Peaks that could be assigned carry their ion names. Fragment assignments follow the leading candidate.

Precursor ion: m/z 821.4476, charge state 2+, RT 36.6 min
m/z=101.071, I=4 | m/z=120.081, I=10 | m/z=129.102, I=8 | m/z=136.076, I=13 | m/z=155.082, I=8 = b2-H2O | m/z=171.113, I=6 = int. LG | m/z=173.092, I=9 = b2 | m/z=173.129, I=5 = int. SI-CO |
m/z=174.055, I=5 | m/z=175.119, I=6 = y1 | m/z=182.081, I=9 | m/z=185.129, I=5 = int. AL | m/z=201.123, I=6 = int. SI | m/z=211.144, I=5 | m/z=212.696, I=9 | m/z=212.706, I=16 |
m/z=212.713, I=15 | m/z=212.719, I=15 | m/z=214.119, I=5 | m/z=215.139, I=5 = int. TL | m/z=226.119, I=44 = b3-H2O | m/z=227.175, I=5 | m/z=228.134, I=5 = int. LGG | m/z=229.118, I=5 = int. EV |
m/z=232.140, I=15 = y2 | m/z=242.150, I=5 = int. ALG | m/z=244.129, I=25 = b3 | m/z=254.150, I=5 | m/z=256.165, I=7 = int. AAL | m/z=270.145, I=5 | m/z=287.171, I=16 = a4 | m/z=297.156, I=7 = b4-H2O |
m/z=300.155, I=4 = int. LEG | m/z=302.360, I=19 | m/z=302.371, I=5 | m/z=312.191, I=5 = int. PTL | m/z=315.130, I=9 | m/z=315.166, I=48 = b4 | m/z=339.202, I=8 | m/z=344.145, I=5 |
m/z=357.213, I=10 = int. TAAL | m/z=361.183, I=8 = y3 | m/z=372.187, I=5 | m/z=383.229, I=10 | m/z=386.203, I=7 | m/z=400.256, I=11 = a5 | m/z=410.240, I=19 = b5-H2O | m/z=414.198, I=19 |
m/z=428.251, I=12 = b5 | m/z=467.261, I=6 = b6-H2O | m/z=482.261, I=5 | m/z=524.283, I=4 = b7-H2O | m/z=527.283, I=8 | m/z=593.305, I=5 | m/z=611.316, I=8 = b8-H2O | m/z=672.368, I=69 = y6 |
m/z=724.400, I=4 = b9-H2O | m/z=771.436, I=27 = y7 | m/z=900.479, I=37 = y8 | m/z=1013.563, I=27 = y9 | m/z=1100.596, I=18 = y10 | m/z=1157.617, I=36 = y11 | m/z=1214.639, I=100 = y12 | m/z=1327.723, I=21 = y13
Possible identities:
  ATAALGGSIEVPTLEGR (prob. 99%)
Mods: none
Chemical formula: C70H120N20O25
Precursor mass error: +4.4 ppm
Bond coverage: 13 of 16
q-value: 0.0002
Protein's organism: Legionella pneumophila
Order not fixed by the main ion series: A1-T2, P12-L14

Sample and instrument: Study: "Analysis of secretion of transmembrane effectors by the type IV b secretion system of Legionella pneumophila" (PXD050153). In terms of species, the sample is from Legionella pneumophila. enzyme=trypsin. Instrument used: Q Exactive. Fragmentation used: HCD.